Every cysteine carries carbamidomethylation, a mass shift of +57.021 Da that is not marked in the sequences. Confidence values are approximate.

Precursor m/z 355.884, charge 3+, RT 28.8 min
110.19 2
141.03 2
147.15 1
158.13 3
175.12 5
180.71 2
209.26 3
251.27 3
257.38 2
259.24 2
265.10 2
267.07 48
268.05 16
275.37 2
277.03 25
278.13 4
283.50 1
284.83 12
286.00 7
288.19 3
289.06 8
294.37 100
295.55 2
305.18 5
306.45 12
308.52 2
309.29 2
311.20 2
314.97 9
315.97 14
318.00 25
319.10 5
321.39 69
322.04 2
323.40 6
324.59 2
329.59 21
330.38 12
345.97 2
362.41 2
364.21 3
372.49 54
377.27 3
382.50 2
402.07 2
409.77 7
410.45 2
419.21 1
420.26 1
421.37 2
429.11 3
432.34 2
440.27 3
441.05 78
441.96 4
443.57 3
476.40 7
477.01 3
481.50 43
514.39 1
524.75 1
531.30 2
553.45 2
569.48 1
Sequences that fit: {"NAHLVSLRR": 0.99}
Modifications: none
Chemical formula: C45H80N18O12
Theoretical neutral mass: 1064.6203 Da
Cleavages seen: 6 of 8
Taxon: Mus musculus
Order not shown by the fragments: S6-R8
Peak annotations:
| m/z | ion |
|---|---|
| 175.12 | y1 |
| 294.37 | y7^3+ |
| 305.18 | b3-H2O |
| 315.97 | y5^2+ |
| 318.00 | y8^3+ |
| 372.49 | y6^2+ |
| 441.05 | y7^2+ |
| 476.40 | y8^2+ |
| 531.30 | y4 |

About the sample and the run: The sample material stems from Mus musculus. Experimental condition: material: heart ventricle lysate. Enzyme: trypsin. MS2 spectra: CID, acquired on LTQ Orbitrap Discovery. Expect fragment mass errors of up to 0.5 m/z.